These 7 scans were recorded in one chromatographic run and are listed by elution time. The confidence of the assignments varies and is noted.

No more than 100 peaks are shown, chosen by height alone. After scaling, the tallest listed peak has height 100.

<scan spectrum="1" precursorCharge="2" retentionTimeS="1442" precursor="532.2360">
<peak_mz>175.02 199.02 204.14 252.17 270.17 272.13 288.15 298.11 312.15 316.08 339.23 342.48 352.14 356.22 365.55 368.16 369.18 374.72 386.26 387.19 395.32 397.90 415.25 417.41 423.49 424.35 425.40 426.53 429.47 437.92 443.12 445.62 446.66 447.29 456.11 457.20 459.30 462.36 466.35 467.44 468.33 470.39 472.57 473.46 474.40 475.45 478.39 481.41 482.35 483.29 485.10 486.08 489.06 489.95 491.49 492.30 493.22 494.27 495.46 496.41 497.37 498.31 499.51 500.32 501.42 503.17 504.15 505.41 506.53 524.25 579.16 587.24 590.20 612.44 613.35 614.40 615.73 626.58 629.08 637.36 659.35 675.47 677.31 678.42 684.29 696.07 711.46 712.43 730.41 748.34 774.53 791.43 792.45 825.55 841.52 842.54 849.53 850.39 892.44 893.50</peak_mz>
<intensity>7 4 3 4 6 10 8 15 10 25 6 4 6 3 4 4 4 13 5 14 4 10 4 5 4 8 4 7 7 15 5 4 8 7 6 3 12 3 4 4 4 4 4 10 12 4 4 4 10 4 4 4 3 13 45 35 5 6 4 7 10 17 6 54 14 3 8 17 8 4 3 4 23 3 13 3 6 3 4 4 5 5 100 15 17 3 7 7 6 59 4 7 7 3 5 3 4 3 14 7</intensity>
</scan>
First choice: (fo)-STVASMM(ox)HR (confidence 60%); alternatively ST(fo)VASMM(ox)HR (confidence 10%); alternatively S(fo)TVASMM(ox)HR (confidence 10%); alternatively (fo)-STVASM(ox)MHR (confidence 10%)
Fragment matches, assuming the first:
y1: 175.02
b2-H2O: 199.02
a3: 288.15
b3-H2O: 298.11
y2: 312.15
b3: 316.08
b4-H2O: 369.18
y6(2+): 374.72
b4: 387.19
y3: 459.30
b5: 474.40
b5 isotope: 475.45
b6-H2O: 587.24
y4: 590.20
y5: 677.31
y5 isotope: 678.42
y6: 748.34

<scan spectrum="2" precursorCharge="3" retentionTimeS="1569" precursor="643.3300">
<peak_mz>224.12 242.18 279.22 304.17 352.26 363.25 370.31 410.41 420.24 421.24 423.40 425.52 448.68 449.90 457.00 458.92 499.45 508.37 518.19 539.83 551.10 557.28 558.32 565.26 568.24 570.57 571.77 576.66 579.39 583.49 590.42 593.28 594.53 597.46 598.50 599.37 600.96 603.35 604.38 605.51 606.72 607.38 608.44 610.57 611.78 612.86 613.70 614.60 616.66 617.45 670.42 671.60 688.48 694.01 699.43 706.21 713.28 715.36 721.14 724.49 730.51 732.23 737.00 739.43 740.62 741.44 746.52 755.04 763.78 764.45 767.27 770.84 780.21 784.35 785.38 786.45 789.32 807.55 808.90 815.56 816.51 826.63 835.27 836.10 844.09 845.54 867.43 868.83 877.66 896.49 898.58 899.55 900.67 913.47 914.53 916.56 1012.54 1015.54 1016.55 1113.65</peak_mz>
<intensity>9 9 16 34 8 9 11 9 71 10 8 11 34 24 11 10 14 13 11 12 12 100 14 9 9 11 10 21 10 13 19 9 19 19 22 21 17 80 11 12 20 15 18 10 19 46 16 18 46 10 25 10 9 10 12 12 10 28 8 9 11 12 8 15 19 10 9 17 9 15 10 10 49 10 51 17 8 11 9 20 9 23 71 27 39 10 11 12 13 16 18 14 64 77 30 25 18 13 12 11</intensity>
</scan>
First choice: KLQESTQTVQS(fo)LHGSTR (confidence 90%)
Elemental formula: C79H134N26O30; Explained intensity: 39%
Fragment matches:
b2: 242.18
b3-H2O: 352.26
y3: 363.25
b3: 370.31
y4: 420.24
y4 isotope: 421.24
b8(2+): 458.92
b9-H2O(2+) or b4: 499.45
b9(2+): 508.37
y5: 557.28
y5 isotope: 558.32
y6: 670.42
y6 isotope: 671.60
y13(2+): 715.36
b13(2+): 755.04
y14(2+): 780.21
y7: 785.38
y7 isotope: 786.45
y15(2+): 844.09
b16(2+): 877.66
y16(2+): 900.67
y8: 913.47
y8 isotope: 914.53
b8: 916.56
y9: 1012.54
b9: 1015.54
y10: 1113.65

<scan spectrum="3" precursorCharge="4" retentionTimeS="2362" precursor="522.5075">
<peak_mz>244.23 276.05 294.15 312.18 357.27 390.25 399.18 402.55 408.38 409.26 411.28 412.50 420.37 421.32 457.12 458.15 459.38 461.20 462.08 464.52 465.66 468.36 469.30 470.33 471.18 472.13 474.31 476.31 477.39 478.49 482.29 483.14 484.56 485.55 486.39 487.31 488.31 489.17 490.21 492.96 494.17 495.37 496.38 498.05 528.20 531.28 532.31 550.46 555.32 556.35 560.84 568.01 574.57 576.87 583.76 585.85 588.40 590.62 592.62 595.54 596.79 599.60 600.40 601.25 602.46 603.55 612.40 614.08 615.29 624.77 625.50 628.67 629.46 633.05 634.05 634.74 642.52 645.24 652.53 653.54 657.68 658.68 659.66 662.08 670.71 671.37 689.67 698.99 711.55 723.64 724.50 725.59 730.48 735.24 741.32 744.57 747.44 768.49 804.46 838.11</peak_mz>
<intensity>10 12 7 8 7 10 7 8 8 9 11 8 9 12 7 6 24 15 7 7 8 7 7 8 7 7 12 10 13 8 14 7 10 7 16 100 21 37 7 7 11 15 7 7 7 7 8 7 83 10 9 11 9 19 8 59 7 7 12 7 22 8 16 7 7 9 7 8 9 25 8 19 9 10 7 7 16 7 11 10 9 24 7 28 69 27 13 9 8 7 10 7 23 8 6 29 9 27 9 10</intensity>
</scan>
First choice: (fo)-RVHSDSETDDIGFIPSKR (confidence 65%); alternatively RVHS(fo)DSETDDIGFIPSKR (confidence 15%); alternatively RVHSDS(fo)ETDDIGFIPSKR (confidence 5%)
Fragment matches, assuming the first:
y3: 390.25
b7(2+): 420.37
b3: 421.32
y4-H2O: 469.30
y4: 487.31
y4 isotope: 488.31
y13(3+): 489.17
y10(2+): 574.57
b10(2+): 585.85
y5: 600.40
y5 isotope: 601.25
y11(2+): 624.77
b11(2+): 642.52
b12(2+): 670.71
y12(2+): 689.67
b13(2+): 744.57
y6: 747.44
y7: 804.46

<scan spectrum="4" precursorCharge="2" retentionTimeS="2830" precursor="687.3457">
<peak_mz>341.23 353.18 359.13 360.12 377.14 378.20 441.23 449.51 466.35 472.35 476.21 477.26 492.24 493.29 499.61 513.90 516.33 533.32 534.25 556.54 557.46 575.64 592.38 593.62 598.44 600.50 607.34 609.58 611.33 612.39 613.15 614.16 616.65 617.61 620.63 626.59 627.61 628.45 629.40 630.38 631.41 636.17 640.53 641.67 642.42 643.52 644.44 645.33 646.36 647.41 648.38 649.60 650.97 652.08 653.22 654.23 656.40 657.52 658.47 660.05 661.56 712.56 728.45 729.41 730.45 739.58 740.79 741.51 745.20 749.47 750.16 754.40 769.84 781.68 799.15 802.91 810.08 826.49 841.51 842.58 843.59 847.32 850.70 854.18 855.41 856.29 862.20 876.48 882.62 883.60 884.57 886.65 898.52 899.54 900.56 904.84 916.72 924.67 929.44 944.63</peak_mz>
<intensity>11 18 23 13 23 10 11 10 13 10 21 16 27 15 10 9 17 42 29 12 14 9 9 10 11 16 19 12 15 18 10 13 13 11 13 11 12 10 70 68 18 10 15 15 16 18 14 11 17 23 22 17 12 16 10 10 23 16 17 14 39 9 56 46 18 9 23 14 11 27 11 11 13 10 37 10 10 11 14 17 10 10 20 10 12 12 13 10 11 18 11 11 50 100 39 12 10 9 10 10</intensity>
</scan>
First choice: FS(fo)NVGLVHTSER (confidence 75%); alternatively (fo)-FSNVGLVHTSER (confidence 10%)
Fragment matches, assuming the first:
b3-H2O: 359.13
b3: 377.14
b4: 476.21
y4: 492.24
b5: 533.32
y5: 629.40
b6: 646.36
y6: 728.45
y7: 841.51
y8: 898.52

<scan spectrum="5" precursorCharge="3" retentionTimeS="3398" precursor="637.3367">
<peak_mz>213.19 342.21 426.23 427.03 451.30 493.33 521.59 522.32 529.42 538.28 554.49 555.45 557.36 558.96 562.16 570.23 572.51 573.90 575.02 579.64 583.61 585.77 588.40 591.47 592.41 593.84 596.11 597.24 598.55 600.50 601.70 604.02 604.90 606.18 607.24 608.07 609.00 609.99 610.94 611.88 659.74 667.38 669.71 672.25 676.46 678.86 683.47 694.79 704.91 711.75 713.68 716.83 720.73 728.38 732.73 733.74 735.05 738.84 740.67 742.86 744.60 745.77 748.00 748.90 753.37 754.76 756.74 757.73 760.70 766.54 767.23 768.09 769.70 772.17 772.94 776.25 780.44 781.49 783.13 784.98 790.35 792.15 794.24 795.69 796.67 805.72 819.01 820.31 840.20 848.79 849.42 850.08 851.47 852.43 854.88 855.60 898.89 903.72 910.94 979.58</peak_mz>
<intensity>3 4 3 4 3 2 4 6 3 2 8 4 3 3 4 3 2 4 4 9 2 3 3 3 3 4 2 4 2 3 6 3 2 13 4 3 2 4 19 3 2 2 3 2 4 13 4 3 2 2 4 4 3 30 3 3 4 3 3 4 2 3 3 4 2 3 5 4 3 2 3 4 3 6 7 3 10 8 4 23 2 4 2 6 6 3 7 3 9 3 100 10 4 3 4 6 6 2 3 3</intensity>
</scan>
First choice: unassigned

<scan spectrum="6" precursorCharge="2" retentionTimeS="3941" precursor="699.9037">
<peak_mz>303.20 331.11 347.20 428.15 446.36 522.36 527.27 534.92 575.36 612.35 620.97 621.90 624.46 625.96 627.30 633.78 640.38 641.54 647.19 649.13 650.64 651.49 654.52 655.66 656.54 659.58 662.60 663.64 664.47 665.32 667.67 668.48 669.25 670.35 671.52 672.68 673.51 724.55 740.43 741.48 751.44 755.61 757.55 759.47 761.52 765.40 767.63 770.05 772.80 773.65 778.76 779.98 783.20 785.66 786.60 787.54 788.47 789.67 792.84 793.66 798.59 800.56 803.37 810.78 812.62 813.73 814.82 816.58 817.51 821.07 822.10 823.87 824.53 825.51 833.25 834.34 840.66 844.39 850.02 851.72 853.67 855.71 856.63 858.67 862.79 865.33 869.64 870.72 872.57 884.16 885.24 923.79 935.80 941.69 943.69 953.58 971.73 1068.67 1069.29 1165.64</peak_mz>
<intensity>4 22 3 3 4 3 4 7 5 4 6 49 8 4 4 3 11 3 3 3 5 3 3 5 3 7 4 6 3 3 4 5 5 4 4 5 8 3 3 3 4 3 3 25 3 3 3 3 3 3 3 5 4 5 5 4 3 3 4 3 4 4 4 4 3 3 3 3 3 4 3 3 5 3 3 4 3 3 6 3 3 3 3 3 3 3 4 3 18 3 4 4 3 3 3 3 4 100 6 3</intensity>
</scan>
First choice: VGC(pam)PVLALEVLSK (confidence 75%)
Fragment matches:
a3: 303.20
b3: 331.11
y3: 347.20
y4: 446.36
b5: 527.27
y5: 575.36
y11(2+): 621.90
b6: 640.38
b6 isotope: 641.54
y7: 759.47
b8: 824.53
b8 isotope: 825.51
y8: 872.57
y9: 971.73
y10: 1068.67
b11: 1165.64

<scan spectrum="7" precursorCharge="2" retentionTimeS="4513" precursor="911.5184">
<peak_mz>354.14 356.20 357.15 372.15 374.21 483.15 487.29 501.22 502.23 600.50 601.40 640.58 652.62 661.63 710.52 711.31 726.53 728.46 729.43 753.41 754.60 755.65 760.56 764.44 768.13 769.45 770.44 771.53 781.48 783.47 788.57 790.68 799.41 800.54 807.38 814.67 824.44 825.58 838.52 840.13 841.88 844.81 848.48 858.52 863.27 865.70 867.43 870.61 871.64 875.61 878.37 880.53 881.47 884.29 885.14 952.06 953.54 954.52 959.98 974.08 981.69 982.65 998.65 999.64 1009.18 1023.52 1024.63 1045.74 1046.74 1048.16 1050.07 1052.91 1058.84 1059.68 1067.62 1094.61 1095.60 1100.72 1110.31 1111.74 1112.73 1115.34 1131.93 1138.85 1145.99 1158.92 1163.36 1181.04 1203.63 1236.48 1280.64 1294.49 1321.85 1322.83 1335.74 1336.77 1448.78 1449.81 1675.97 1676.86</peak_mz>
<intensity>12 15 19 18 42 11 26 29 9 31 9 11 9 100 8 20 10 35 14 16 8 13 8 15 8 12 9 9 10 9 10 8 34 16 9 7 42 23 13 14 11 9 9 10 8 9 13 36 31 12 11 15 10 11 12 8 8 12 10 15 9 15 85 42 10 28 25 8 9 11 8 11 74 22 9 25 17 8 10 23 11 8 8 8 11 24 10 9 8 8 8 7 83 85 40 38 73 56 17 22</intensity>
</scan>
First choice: (fo)-ETLEPLIQAAQLLQVK (confidence 85%)
Elemental formula: C82H140N20O26; Explained intensity: 60%
Fragment matches:
b3-H2O: 354.14
y3-H2O: 356.20
b3: 372.15
y3: 374.21
b4-H2O: 483.15
y4: 487.29
b4: 501.22
b4 isotope: 502.23
y5: 600.50
y5 isotope: 601.40
y12(2+): 661.63
y6-H2O: 710.52
b6: 711.31
y6: 728.46
y6 isotope: 729.43
y7-H2O: 781.48
y7: 799.41
y7 isotope: 800.54
b7: 824.44
b7 isotope: 825.58
y8: 870.61
y9: 998.65
y9 isotope: 999.64
b9: 1023.52
b10: 1094.61
b10 isotope: 1095.60
y10: 1111.74
y10 isotope: 1112.73
y12: 1321.85
y12 isotope: 1322.83
b12: 1335.74
b12 isotope: 1336.77
b13: 1448.78
b13 isotope: 1449.81
b15: 1675.97
b15 isotope: 1676.86

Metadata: The study's record names Mus musculus and Rattus norvegicus. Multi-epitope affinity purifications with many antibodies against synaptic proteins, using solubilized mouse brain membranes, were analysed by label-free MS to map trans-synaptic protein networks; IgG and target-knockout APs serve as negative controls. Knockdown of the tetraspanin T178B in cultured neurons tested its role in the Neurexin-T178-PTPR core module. Sample conditions: material: brain membrane fraction; genotype: NRX3 knockout; treatment: affinity purification with anti-NRX3; method: Orbitrap Elite, CID top10. The protein sample was treated with trypsin for digestion. Which fragmentation method? CID. Fragment m/z values are accurate only to about 0.5.